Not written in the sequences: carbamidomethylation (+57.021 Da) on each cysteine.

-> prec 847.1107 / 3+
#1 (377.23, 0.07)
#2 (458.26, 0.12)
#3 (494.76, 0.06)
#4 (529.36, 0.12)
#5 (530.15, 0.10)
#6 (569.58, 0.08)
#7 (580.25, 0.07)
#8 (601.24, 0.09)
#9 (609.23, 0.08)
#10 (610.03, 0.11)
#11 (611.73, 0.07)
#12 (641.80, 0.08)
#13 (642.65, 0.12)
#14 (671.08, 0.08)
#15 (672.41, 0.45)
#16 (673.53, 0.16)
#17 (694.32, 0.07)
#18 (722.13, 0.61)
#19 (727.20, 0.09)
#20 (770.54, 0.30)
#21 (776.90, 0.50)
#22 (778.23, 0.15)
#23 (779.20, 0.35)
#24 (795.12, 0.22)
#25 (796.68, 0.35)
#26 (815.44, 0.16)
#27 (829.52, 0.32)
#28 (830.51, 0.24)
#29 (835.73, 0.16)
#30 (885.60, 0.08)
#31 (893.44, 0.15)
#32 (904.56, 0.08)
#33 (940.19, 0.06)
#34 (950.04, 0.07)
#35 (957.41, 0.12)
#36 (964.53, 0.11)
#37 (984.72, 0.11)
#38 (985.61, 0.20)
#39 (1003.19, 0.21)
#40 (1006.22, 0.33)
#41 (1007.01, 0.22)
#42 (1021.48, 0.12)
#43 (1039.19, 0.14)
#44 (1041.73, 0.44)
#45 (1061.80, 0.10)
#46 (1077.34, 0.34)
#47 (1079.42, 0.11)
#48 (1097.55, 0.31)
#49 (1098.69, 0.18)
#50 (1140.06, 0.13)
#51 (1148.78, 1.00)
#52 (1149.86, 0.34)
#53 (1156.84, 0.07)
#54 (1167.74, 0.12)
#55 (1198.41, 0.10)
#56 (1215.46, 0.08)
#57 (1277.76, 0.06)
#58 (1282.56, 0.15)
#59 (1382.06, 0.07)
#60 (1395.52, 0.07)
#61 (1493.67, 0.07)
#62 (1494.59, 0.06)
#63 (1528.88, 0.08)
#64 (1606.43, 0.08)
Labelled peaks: 458.26 y4 | 529.36 y5 | 580.25 b12^2+ | 642.65 y18^3+ or y6 | 671.08 b8 | 672.41 b14^2+ | 722.13 b15^2+ | 727.20 y14^2+ | 778.23 b16^2+ | 835.73 b17^2+ | 957.41 b10-NH3 | 984.72 y9 | 1006.22 b20^2+ | 1021.48 y19^2+ | 1041.73 b21^2+ | 1077.34 b22^2+ | 1097.55 y10 | 1098.69 y10 iso1 | 1148.78 b23^2+ | 1215.46 b13
Possible peptides:
1. AAVAGEDGRM[+15.9949]IAGQVLDINLAAE[+14.0157]PK 90%
Modifications: oxidation on M10 and methylation on E23 | Molecular formula: C108H183N31O37S | Precursor mass error: -0.4 ppm | Share of listed intensity explained: 44%

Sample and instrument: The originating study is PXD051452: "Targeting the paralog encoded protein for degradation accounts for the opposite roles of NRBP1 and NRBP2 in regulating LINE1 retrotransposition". Organism(s): Homo sapiens. The sample: strain: MCF-7; material: cells; extract: immunoprecipitate, in-gel trypsin digest. Digestion was done with trypsin. MS2 resolution: low (0.5 m/z tolerance).